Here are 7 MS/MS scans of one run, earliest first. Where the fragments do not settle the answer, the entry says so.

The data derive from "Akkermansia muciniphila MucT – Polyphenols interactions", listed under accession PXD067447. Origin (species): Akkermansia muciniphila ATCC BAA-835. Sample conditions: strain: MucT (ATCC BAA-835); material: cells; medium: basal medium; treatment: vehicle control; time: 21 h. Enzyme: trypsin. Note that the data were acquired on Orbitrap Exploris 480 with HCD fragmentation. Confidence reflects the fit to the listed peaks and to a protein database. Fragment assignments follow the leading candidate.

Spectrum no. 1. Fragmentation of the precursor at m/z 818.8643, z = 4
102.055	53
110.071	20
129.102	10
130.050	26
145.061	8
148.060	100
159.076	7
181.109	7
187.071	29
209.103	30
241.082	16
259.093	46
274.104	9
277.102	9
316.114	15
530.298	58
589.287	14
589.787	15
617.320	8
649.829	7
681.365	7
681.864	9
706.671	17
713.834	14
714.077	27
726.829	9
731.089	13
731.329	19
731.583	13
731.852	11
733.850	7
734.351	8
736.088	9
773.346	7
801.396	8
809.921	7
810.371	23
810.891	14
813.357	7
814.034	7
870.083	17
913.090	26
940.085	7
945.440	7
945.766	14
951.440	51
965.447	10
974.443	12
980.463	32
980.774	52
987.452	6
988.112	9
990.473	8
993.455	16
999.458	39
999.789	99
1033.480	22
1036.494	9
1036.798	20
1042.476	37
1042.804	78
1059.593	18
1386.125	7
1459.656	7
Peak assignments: {"y1": 148.060, "y2": 277.102, "b2": 209.103, "b11^2": 617.320, "b12^2": 681.365, "b23^3": 870.083, "b24^3": 913.090, "b25^3": 951.440, "b26^3": 980.463, "b27^3": 999.458, "b28^3": 1042.476, "y1-18": 130.050, "y2-18": 259.093, "y3-18": 316.114, "y26-18^2": 1459.656, "b15-18^2": 809.921, "a2": 181.109, "int SGE": 274.104, "Imm-E": 102.055, "Imm-H": 110.071, "b12^2 13C": 681.864, "b27^3 13C": 999.789, "b28^3 13C": 1042.804}
Proposed peptide: HAQKAALQQQEKTSSPEEERDSEEDSGEE (high)

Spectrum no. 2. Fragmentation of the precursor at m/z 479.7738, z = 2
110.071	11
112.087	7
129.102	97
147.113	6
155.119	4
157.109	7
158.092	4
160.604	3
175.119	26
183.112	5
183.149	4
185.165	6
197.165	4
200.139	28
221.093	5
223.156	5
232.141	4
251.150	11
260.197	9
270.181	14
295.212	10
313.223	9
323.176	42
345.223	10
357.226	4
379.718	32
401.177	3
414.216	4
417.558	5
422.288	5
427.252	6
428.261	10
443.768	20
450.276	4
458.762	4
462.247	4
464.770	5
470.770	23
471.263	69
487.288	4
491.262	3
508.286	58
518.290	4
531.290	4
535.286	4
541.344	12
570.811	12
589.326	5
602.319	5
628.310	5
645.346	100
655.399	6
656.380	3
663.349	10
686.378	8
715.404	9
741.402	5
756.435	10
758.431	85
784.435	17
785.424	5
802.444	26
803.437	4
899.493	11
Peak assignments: none
Proposed peptide: no peptide assigned

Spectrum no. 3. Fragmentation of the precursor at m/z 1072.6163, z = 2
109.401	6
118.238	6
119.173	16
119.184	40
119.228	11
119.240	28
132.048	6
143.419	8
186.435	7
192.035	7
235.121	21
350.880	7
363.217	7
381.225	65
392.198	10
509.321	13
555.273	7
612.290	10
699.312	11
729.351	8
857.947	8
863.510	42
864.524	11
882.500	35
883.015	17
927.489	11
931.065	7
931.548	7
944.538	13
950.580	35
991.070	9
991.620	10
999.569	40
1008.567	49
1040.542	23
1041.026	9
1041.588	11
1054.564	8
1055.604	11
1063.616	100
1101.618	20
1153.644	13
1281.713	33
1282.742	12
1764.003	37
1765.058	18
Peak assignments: {"y3": 381.225, "y4": 509.321, "y8": 863.510, "y9": 991.620, "y17^2": 950.580, "b9": 1040.542, "b11": 1281.713, "b16": 1764.003, "b16^2": 882.500, "b18^2": 999.569, "y3-18": 363.217, "parent-18^2": 1063.616, "int PH": 235.121}
Proposed peptide: EDIERGQVIIKPGTVKPHK (high)

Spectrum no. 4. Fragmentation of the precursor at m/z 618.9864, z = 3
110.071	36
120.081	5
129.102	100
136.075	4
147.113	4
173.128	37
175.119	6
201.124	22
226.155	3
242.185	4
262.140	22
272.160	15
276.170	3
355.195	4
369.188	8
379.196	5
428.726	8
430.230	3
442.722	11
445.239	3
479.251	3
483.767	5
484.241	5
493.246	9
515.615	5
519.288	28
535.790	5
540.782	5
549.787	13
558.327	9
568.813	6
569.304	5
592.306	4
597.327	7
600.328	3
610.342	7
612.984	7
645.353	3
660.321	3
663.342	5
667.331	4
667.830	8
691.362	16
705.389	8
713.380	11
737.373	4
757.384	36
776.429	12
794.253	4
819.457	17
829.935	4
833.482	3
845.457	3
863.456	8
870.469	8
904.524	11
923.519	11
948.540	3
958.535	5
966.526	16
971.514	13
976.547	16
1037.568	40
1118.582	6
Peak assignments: {"y1": 175.119, "y6": 757.384, "y6^2": 379.196, "y7": 870.469, "y8": 971.514, "y9": 1118.582, "b6": 737.373, "b6^2": 369.188, "b7^2": 442.722, "b8^2": 493.246, "b9^2": 549.787, "b8-18^2": 484.241, "b9-18^2": 540.782, "parent-18^3": 612.984, "Imm-H": 110.071, "Imm-F": 120.081}
Proposed peptide: RADKEHFTLPEQVER (high)
Likely also present: TVAFKASSALKD (2+, m/z 619.34): b2 201.124, y2 262.140, b3 272.160, y7 691.362, b7 705.389, y8 819.457, b9 863.456, y9 966.526, b10 976.547, y10 1037.568

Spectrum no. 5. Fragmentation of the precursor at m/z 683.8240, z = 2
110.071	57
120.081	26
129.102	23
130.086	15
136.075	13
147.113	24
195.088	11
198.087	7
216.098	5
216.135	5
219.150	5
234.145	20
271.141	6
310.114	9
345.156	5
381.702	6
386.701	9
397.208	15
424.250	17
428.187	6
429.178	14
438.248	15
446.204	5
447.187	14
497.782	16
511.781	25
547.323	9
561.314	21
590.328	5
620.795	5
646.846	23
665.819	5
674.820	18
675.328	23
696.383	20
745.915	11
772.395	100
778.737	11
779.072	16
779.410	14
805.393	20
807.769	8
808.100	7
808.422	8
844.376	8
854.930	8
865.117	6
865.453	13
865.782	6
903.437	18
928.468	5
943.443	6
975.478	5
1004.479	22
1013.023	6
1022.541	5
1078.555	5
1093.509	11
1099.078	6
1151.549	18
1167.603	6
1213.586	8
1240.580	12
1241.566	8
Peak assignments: {"y7": 772.395, "y7^2": 386.701, "y8": 903.437, "y9": 1004.479, "y10": 1151.549, "b2": 216.098, "b2-18": 198.087, "b3-18": 345.156, "b4-18": 446.204, "b4-17": 447.187, "parent-18^2": 674.820, "Imm-F": 120.081, "parent-18^2 13C": 675.328}
Proposed peptide: QSFTMPSNELGR (high)

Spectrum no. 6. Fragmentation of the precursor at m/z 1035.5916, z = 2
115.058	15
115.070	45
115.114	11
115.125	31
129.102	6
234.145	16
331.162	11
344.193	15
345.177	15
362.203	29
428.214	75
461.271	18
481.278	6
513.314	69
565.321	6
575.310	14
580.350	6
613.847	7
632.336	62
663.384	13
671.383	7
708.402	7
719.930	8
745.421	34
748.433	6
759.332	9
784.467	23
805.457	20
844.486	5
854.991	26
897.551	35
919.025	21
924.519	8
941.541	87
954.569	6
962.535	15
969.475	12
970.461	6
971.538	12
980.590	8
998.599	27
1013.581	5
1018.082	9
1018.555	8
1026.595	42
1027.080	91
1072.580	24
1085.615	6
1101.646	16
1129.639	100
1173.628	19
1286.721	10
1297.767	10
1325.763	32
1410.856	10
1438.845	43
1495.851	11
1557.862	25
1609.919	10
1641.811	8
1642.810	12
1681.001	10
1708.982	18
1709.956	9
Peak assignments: {"y2": 234.145, "y3": 362.203, "y4": 461.271, "y5": 575.310, "y6": 632.336, "y7": 745.421, "y8": 844.486, "y9": 941.541, "y10": 1072.580, "y11": 1173.628, "y12": 1286.721, "y15": 1557.862, "b4": 513.314, "b6": 671.383, "b7": 784.467, "b8": 897.551, "b9": 998.599, "b10": 1129.639, "b10^2": 565.321, "b11^2": 613.847, "b12": 1325.763, "b12^2": 663.384, "b13": 1438.845, "b13^2": 719.930, "b14^2": 748.433, "b15": 1609.919, "b15^2": 805.457, "b16": 1708.982, "b16^2": 854.991, "b17^2": 919.025, "b18^2": 962.535, "y1-18": 129.102, "y3-18": 344.193, "y3-17": 345.177, "y9-17": 924.519, "b9-18": 980.590, "a10": 1101.646, "a12": 1297.767, "a13": 1410.856, "parent-17^2": 1027.080, "int PVIGN": 481.278}
Proposed peptide: RKIDSALLTMPVIGNVQSK (very high)

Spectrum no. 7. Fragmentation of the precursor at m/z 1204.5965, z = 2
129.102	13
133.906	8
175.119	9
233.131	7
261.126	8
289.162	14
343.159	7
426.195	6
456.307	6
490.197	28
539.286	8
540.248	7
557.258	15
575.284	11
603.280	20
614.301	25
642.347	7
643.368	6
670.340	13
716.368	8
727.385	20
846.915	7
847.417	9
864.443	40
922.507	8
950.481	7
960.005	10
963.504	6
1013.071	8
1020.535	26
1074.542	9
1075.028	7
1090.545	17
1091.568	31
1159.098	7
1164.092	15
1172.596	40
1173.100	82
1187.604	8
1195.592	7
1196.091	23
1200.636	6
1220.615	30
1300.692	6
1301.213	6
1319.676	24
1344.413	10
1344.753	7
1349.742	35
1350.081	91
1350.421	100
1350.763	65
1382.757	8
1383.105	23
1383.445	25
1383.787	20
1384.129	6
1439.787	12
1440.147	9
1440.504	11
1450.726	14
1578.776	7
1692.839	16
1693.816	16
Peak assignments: {"y1": 175.119, "y5": 614.301, "y6": 727.385, "y7": 864.443, "y8": 963.504, "y9": 1020.535, "y10": 1091.568, "y11": 1220.615, "y12": 1319.676, "y13": 1450.726, "y14": 1578.776, "y15": 1692.839, "y15^2": 846.915, "y17^2": 960.005, "y19^2": 1074.542, "b2": 261.126, "b4": 490.197, "b5": 603.280, "b6": 716.368, "y4-17": 540.248, "y7-17": 847.417, "b4-64": 426.195, "b5-64": 539.286, "a2": 233.131, "a5": 575.284, "parent-64^2": 1172.596, "parent-18^2": 1195.592, "parent-17^2": 1196.091, "int IND": 343.159, "parent-64^2 13C": 1173.100}
Proposed peptide: M(+15.99)INDLINQMVEAGVHLGH(+15.99)QTR (very high)